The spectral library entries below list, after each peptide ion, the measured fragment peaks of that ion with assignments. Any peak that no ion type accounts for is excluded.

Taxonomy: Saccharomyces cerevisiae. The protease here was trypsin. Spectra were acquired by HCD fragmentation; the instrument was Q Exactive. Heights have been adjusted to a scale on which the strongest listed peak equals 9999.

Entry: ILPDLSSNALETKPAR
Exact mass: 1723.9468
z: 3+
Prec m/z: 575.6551
175.1187 / 1512 = y1
185.0918 / 971 = PD-28 internal
199.1803 / 9999 = a2
201.1230 / 971 = LS internal
213.0869 / 7572 = PD internal
227.1750 / 1837 = b2
326.1717 / 1400 = LPD internal
343.2104 / 6659 = y3
413.2020 / 972 = PDLS internal
471.3042 / 1376 = y4
572.3492 / 5385 = y5
587.3135 / 3239 = y11^2+
643.8555 / 3791 = y12^2+
701.3876 / 8749 = y6
749.8983 / 3159 = y14^2+
750.3976 / 3925 = y14^2+ isotope
814.4769 / 3654 = y7
885.5103 / 1355 = y8
999.5628 / 1143 = y9
1173.6217 / 1333 = y11
Estimated confidence: confident, 99%